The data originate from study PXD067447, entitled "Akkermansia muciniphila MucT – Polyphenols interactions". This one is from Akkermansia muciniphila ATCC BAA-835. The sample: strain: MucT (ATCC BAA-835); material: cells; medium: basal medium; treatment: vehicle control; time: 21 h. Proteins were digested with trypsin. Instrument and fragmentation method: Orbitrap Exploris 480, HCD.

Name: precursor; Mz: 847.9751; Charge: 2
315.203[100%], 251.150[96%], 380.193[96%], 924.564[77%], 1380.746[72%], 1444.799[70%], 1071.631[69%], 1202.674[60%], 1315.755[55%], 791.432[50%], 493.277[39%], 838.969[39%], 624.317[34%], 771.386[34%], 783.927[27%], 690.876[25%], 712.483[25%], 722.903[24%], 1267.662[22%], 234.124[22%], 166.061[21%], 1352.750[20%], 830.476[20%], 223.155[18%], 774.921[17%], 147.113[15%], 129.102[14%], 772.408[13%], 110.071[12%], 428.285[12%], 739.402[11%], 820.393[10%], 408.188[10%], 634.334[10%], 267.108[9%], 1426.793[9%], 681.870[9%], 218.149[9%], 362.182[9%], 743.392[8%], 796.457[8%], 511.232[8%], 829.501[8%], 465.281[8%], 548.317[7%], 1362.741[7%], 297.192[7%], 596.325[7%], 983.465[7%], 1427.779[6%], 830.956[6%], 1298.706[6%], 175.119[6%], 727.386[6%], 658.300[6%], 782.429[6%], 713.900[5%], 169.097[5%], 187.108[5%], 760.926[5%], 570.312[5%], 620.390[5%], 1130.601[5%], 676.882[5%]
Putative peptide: LHELMFPDRKLPAK
Confidence: confident
Chemical formula: C78H127N21O19S
Calculated mass: 1693.9338 Da
Bonds covered: 11 of 13
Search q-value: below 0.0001
Protein match: Tetratricopeptide repeat protein (Amuc_0543, B2UP11)
Protein positions: 296-309
Organism: Akkermansia muciniphila
Measured neutral mass: 1693.936 Da
Order not shown by the fragments: P7-D8, R9-K10
Fragment matches: 315.20: y3, 251.15: b2, 380.19: b3, 924.56: y8, 1380.75: b11, 1444.80: y12, 1071.63: y9, 1202.67: y10, 1315.76: y11, 791.43: y13²⁺, 493.28: b4, 838.97: precursor-H2O²⁺, 624.32: b5, 771.39: b6, 690.88: b11²⁺, 712.48: y6, 722.90: y12²⁺, 1267.66: b10, 1352.75: a11, 223.16: a2, 774.92: b13²⁺, 147.11: y1, 129.10: y1-H2O, 110.07: H immonium, 428.29: y4, 739.40: b12²⁺, 634.33: b10²⁺, 267.11: internal-HE, 1426.79: y12-H2O, 681.87: b11-H2O²⁺, 218.15: y2, 362.18: b3-H2O, 743.39: a6, 511.23: internal-HELM, 465.28: a4, 1362.74: b11-H2O, 297.19: y3-H2O, 596.33: a5, 983.47: b8, 1427.78: y12-NH3, 782.43: y13-H2O²⁺, 713.90: y12-H2O²⁺, 169.10: internal-PA